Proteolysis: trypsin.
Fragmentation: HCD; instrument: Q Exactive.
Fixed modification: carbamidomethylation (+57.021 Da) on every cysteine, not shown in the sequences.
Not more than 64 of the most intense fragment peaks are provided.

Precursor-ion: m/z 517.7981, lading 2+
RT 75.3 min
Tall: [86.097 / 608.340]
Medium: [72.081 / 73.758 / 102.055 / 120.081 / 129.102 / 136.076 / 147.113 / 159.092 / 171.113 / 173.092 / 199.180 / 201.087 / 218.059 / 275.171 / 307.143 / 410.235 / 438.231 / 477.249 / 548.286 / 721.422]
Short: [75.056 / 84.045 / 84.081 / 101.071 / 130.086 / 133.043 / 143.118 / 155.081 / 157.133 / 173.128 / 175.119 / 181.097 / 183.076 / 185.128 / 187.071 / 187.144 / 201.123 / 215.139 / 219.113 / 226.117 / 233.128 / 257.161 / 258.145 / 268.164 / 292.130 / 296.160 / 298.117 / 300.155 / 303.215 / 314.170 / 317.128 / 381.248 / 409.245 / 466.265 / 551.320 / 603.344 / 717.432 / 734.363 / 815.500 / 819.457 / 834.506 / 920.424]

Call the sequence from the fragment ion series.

With m/z 517.7981 and charge 2+, the precursor has a neutral mass of 1033.582 Da.

We read the y series from the C-terminus, starting from water plus a proton (19.018):
y1 147.113: +128.095 = K
y2 275.171: +128.058 = Q
y3 438.231: +163.060 = Y
y4 551.320: +113.089 = L/I
y5 608.340: +57.020 = G
y6 721.422: +113.082 = L/I
y7 834.506: +113.084 = L/I
From the final y ion to the full peptide (MH+): 200.08 = possibly A + E

From a start of one proton (1.007), the b ions read from the N-terminal end:
b2 201.087: +200.080 = possibly A + E
b3 314.170: +113.083 = L/I

The steps fix (200.080 Da)LLGLYQK, where a mass stands for residues that they leave open. Each L may be isoleucine.

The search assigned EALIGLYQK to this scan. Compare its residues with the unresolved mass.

EA weighs 200.080, for the gap of 200.080.
The peptide's calculated mass is 1033.581 Da.

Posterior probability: 99%
Ions assigned: 84.045 (immonium E-H2O) | 84.081 (immonium K-NH3) | 86.097 (immonium L/I) | 101.071 (immonium Q) | 102.055 (a1) | 129.102 (y1-H2O) | 130.086 (y1-NH3) | 136.076 (immonium Y) | 147.113 (y1) | 157.133 (int. AL-CO) | 173.092 (a2) | 183.076 (b2-H2O) | 185.128 (int. AL) | 201.087 (b2) | 257.161 (y2-H2O) | 258.145 (y2-NH3) | 275.171 (y2) | 292.130 (int. YQ) | 296.160 (b3-H2O) | 314.170 (b3) | 409.245 (b4-H2O) | 438.231 (y3) | 466.265 (b5-H2O) | 551.320 (y4) | 608.340 (y5) | 721.422 (y6) | 834.506 (y7)
Likely interfering peptide: LGEWAGLCK, 2+, precursor 517.26. Ions: 171.113 (b2) | 300.155 (b3) | 307.143 (y2) | 477.249 (y4) | 548.286 (y5) | 734.363 (y6) | 920.424 (y8)